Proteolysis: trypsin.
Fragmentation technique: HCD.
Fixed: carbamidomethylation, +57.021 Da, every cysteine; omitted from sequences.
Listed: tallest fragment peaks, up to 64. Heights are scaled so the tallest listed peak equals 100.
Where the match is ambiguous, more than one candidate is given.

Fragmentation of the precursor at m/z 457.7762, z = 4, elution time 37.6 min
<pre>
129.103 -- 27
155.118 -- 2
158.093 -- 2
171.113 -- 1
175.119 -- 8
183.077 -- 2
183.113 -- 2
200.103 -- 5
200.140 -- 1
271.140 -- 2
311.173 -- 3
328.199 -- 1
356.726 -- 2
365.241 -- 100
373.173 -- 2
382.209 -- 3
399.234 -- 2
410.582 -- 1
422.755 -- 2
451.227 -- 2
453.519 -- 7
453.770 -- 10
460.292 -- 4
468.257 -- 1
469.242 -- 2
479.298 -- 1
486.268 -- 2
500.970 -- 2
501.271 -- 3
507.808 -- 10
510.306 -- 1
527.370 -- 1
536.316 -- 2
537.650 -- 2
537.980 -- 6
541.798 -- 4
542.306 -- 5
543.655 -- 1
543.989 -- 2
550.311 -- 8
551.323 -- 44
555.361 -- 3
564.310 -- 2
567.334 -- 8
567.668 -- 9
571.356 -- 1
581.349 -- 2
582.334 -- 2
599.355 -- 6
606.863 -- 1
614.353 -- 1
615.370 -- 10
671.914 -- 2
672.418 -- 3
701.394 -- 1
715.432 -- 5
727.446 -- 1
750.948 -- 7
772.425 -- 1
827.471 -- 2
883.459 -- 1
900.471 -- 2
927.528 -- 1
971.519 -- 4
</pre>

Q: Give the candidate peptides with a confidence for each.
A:
#1 KAQASLKSGLDLRSVVR: 99%

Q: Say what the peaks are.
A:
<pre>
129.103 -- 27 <unknown>
155.118 -- 2 <unknown>
158.093 -- 2 <y1-NH3>
171.113 -- 1 <internal GL>
175.119 -- 8 <y1>
183.077 -- 2 <unknown>
183.113 -- 2 <b2-NH3>
200.103 -- 5 <internal AQ>
200.140 -- 1 <b2>
271.140 -- 2 <internal AQA>
311.173 -- 3 <b3-NH3>
328.199 -- 1 <b3>
356.726 -- 2 <y6-NH3++>
365.241 -- 100 <y6++>
373.173 -- 2 <internal SGLD>
382.209 -- 3 <b4-NH3>
399.234 -- 2 <b4>
410.582 -- 1 <y11+++>
422.755 -- 2 <y7++>
451.227 -- 2 <unknown>
453.519 -- 7 <parent-NH3++++>
453.770 -- 10 <parent-NH3++++ M+1>
460.292 -- 4 <y4>
468.257 -- 1 <b5-H2O>
469.242 -- 2 <b5-NH3>
479.298 -- 1 <y8++>
486.268 -- 2 <b5>
500.970 -- 2 <y14+++>
501.271 -- 3 <unknown>
507.808 -- 10 <y9++>
510.306 -- 1 <unknown>
527.370 -- 1 <unknown>
536.316 -- 2 <unknown>
537.650 -- 2 <unknown>
537.980 -- 6 <unknown>
541.798 -- 4 <b11-NH3++>
542.306 -- 5 <unknown>
543.655 -- 1 <y15+++>
543.989 -- 2 <unknown>
550.311 -- 8 <b11++>
551.323 -- 44 <y10++>
555.361 -- 3 <unknown>
564.310 -- 2 <unknown>
567.334 -- 8 <y16+++>
567.668 -- 9 <y16+++ M+1>
571.356 -- 1 <a6>
581.349 -- 2 <unknown>
582.334 -- 2 <unknown>
599.355 -- 6 <b6>
606.863 -- 1 <y11-NH3++>
614.353 -- 1 <unknown>
615.370 -- 10 <y11++>
671.914 -- 2 <y12++>
672.418 -- 3 <unknown>
701.394 -- 1 <unknown>
715.432 -- 5 <y13++>
727.446 -- 1 <b7>
750.948 -- 7 <y14++>
772.425 -- 1 <unknown>
827.471 -- 2 <unknown>
883.459 -- 1 <unknown>
900.471 -- 2 <unknown>
927.528 -- 1 <unknown>
971.519 -- 4 <unknown>
</pre>

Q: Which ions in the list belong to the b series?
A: b2, b3, b4, b5, b6, b7 and b11.

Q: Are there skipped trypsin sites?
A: No cut occurred after K1, K7 and R13, so the count is 3.

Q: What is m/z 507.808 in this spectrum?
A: That's y9++ at m/z 507.808, in other words the last 9 residues (GLDLRSVVR), charge 2+.

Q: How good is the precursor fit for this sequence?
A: The calculated m/z equals 457.7745; accordingly, the error equals +3.6 ppm.